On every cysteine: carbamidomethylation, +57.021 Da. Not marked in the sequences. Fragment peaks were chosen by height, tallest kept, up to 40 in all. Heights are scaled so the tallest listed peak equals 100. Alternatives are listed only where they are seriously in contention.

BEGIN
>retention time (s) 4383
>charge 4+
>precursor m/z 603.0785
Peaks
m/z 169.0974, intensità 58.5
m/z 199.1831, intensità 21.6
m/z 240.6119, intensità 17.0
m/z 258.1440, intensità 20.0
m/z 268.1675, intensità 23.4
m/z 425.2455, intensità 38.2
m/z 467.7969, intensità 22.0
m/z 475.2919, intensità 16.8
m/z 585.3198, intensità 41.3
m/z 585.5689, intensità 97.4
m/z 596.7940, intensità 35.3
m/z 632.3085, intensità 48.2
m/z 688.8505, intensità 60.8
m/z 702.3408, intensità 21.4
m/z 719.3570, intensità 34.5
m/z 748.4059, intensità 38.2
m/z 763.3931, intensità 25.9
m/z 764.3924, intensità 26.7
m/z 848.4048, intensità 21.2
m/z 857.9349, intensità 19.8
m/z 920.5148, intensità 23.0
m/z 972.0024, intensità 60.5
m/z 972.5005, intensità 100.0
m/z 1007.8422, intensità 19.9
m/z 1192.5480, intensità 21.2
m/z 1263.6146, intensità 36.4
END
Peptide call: APAVKPLQDILATDKEDESLQK
Confidence: very likely
Alternatives: none
Elemental formula: C105H177N27O37
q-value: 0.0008
From protein: Rho GDP-dissociation inhibitor 3 (RvY_14124-1, A0A1D1VYQ7)
Residues: 24-45
Organism: Ramazzottius varieornatus
What each peak is:
169.0974: b2
258.1440: y2-NH3
268.1675: internal-PAV
475.2919: y4
585.3198: y21++++
585.5689: y21++++ M+1
596.7940: y10++
632.3085: y11++
688.8505: y12++
702.3408: y6-NH3
719.3570: y6
848.4048: y7
857.9349: y15-H2O++
920.5148: b9
972.0024: y17++
972.5005: y17++ M+1
1192.5480: y10
1263.6146: y11

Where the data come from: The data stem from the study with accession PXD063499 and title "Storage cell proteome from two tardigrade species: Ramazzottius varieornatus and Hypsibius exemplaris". The study covers Ramazzottius varieornatus and Hypsibius exemplaris. Storage cells from 100 starved adults per replicate isolated in HBSS, filtered (35 µm), processed with iST kit (lysis, trypsin digestion); nanoLC C18 120 min gradient, Orbitrap Exploris 480 with FAIMS (CV -45/-60), DDA HCD. Sample conditions: material: storage cells; treatment: starved 48 h. Digestion was done with trypsin. MS/MS on Orbitrap Exploris 480, fragmentation by HCD.